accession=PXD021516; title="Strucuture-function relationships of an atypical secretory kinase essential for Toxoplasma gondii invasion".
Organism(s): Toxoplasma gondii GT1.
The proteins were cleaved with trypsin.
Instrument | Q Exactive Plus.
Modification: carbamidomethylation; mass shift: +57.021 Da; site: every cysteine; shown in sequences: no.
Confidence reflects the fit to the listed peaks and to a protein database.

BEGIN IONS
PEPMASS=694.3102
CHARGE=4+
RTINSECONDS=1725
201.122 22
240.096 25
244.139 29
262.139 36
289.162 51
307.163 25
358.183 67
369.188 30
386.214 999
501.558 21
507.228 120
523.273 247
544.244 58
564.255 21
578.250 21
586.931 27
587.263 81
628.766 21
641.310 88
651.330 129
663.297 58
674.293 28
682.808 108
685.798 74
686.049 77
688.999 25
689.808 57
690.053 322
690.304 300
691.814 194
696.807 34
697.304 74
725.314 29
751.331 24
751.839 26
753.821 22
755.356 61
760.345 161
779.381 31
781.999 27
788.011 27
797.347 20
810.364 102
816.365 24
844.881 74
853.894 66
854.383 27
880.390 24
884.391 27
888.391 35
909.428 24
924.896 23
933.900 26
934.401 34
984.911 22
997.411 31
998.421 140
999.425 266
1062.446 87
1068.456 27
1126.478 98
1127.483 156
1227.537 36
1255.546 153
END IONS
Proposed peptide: SRNPWNEDQQHGGLSCEQQHPGGR (confident, 99%)
Mods: only the fixed ones
Molecular formula: C112H168N42O40S
Matched intensity: 85%
Bonds covered: 19 of 23
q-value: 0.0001
From protein: Microneme protein MIC2 (TGGT1_201780, A0A125YK19)
Residues: 494-517
Organism: Toxoplasma gondii
Ion assignments: 201.122 is int. LS; 244.139 is b2; 262.139 is y5(2+); 289.162 is y3; 358.183 is b3; 369.188 is y4-17; 386.214 is y4; 507.228 is y14(3+); 523.273 is y5; 564.255 is b9(2+); 578.250 is y10(2+); 641.310 is b5; 651.330 is y6; 663.297 is y12(2+); 682.808 is y13-18(2+); 689.808 is precursor-18(4+); 690.053 is precursor-17(4+); 690.304 is precursor-17(4+)+i; 691.814 is y13(2+); 696.807 is b11(2+); 725.314 is b12(2+); 751.331 is b19(3+); 751.839 is y14-17(2+); 753.821 is b13(2+); 755.356 is b6; 760.345 is y14(2+); 779.381 is y7; 810.364 is b14(2+); 844.881 is b15-18(2+); 853.894 is b15(2+); 884.391 is b7; 888.391 is y16(2+); 924.896 is b16-18(2+); 933.900 is b16(2+); 934.401 is b16(2+)+i; 998.421 is b17(2+); 999.425 is b8; 1062.446 is b18(2+); 1068.456 is y9; 1126.478 is b19(2+); 1127.483 is b9; 1255.546 is b10